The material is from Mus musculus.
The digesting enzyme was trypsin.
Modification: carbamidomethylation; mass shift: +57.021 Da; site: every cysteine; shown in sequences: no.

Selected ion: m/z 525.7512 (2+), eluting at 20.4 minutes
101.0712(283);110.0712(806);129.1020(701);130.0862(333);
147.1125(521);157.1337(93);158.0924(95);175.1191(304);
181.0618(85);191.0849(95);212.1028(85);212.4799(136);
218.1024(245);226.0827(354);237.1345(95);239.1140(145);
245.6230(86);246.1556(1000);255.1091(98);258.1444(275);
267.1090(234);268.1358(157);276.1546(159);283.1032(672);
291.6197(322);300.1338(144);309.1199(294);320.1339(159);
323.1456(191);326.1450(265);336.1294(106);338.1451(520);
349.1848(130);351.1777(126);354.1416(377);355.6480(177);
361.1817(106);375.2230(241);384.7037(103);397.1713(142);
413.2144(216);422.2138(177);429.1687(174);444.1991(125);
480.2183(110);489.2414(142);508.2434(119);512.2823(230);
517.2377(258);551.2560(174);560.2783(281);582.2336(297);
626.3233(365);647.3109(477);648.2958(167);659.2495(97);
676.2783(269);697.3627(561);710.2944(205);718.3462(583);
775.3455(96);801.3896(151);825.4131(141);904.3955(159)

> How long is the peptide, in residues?
Its length is 10 residues.

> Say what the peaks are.
147.1125 is y1, 276.1546 is y2, 375.2230 is y3, 512.2823 is y4, 626.3233 is y5, 697.3627 is y6, 349.1848 is y6++, 384.7037 is y7++, 825.4131 is y8, 413.2144 is y8++, 226.0827 is b2, 283.1032 is b3, 354.1416 is b4, 676.2783 is b7, 775.3455 is b8, 904.3955 is b9, 129.1020 is y1-H2O, 130.0862 is y1-NH3, 258.1444 is y2-H2O, 336.1294 is b4-H2O, 659.2495 is b7-NH3, 255.1091 is a3, 326.1450 is a4, 517.2377 is p-NH3++, 237.1345 is HV internal, 323.1456 is ANH internal, 351.1777 is NHV internal, 422.2138 is ANHV internal, 480.2183 is NHVE internal, 101.0712 is Imm-Q, 110.0712 is Imm-H

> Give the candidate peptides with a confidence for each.
(-17.03)-QNGAANHVEK
Match confidence: 0.99